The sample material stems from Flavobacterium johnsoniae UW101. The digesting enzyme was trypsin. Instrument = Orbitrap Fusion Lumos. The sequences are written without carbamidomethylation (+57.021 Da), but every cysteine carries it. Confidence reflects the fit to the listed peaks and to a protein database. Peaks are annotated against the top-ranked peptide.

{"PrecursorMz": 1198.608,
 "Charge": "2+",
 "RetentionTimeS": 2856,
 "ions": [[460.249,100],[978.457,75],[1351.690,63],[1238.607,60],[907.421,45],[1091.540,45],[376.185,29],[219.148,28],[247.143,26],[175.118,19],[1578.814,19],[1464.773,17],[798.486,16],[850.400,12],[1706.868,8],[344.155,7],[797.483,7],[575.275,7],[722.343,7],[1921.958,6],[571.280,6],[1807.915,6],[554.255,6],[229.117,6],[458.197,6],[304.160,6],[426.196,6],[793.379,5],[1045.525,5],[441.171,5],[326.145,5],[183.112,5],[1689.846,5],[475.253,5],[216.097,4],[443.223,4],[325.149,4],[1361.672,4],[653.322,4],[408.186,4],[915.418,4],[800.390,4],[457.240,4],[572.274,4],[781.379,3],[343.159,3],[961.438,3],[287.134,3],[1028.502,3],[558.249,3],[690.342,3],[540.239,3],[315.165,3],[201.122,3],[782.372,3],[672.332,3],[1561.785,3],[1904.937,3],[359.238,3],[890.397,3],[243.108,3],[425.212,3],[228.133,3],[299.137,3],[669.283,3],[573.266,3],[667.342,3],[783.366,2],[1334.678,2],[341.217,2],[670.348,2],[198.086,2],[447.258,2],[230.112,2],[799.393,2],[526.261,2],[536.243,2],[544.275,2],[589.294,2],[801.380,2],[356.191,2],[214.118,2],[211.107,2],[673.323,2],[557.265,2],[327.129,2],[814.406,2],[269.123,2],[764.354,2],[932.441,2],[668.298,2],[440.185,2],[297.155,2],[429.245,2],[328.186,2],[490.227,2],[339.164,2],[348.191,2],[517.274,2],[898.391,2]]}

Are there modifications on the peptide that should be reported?
No, there is none to report.

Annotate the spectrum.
{"175.118": "y1 +R", "304.160": "y2 +E", "460.249": "y4 +GV", "575.275": "y5 +D", "722.343": "y6 +F", "793.379": "y7 +A", "850.400": "y8 +G", "907.421": "y9 +G", "978.457": "y10 +A", "1091.540": "y11 +I", "1238.607": "y12 +F", "1351.690": "y13 +L", "1464.773": "y14 +I", "1578.814": "y15 +N", "1706.868": "y16 +Q", "1807.915": "y17 +T", "1921.958": "y18 +N", "247.143": "b2 +FV", "376.185": "b3 +E", "475.253": "b4 +V", "589.294": "b5 +N", "690.342": "b6 +T", "932.441": "b8 +QN", "1045.525": "b9 +I", "287.134": "y2-NH3", "443.223": "y4-NH3", "557.265": "y5-H2O", "558.249": "y5-NH3", "890.397": "y9-NH3", "961.438": "y10-NH3", "667.342": "y13-H2O^2", "1561.785": "y15-NH3", "1689.846": "y16-NH3", "1904.937": "y18-NH3", "457.240": "b4-H2O", "571.280": "b5-H2O", "672.332": "b6-H2O", "800.390": "b7-H2O", "801.380": "b7-NH3", "915.418": "b8-NH3", "1028.502": "b9-NH3", "219.148": "a2", "348.191": "a3", "447.258": "a4", "198.086": "int. NT-H2O", "201.122": "int. VE-CO", "211.107": "int. VE-H2O", "214.118": "int. VN", "216.097": "int. NT", "228.133": "int. NI", "229.117": "int. VE", "230.112": "int. TQ", "243.108": "int. QN", "297.155": "int. VNT-H2O", "315.165": "int. VNT", "325.149": "int. EVN-H2O", "326.145": "int. NTQ-H2O", "328.186": "int. VEV", "341.217": "int. NIL", "343.159": "int. EVN", "344.155": "int. NTQ", "356.191": "int. QNI", "458.197": "int. NTQN"}

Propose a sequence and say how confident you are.
  FVEVNTQNILFIAGGAFDGVER (confidence 99%)

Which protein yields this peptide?
ATP-dependent Clp protease ATP-binding subunit ClpX (clpX, A5FJ88), residues 230 to 251.

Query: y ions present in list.
y1, y2, y4, y5, y6, y7, y8, y9, y10, y11, y12, y13, y14, y15, y16, y17 and y18.

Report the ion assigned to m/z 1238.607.
The signal at m/z 1238.607 is annotated y12: the last 12 residues (FIAGGAFDGVER), charge 1+.

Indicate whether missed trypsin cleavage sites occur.
No missed sites.